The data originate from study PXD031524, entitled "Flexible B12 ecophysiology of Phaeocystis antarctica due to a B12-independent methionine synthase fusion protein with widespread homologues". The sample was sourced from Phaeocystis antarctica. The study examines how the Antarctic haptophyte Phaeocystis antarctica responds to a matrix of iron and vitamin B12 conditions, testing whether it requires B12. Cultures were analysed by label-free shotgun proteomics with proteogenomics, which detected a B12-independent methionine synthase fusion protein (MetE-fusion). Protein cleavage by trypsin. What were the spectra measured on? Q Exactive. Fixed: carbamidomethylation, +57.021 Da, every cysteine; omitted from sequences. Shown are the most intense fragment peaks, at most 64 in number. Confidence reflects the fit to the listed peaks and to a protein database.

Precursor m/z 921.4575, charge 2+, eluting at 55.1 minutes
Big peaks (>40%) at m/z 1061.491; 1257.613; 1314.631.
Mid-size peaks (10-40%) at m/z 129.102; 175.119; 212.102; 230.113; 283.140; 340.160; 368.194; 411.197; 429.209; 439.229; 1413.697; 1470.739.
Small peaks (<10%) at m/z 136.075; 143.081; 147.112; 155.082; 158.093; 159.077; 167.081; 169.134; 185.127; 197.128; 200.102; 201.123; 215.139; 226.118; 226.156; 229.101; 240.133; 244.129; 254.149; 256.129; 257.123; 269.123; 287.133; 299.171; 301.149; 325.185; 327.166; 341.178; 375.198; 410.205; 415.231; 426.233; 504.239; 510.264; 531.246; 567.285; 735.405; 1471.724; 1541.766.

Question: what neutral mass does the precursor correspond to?
Mass (neutral) 1840.900 Da, computed as (m/z − 1.00728) × 2.

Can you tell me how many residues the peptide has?
Residue count: 19.

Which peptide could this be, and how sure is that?
- AASAAGVGPVPMTVEEAER | firm

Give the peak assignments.
143.081: b2 | 155.082: GP internal | 158.093: y1-NH3 | 159.077: AS internal | 169.134: PV-CO internal | 175.119: y1 | 197.128: PV internal | 200.102: AAG internal | 201.123: TV internal | 212.102: b3-H2O | 229.101: PM internal | 230.113: b3 | 254.149: VGP internal | 283.140: b4-H2O | 287.133: y2-NH3 | 299.171: AAGV internal | 301.149: b4 | 375.198: y3 | 411.197: b6-H2O | 429.209: b6 | 504.239: y4 | 510.264: b7-H2O | 531.246: y9²⁺ | 567.285: b8-H2O | 1061.491: y9 | 1257.613: y11 | 1314.631: y12 | 1413.697: y13 | 1541.766: y15

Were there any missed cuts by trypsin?
Missed sites: 0.

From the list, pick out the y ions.
y1, y3, y4, y9, y11, y12, y13 and y15.

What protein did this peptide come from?
AP2/ERF domain-containing protein (PANT1444_LOCUS14743, A0A7S0HSM6), residues 143 to 161.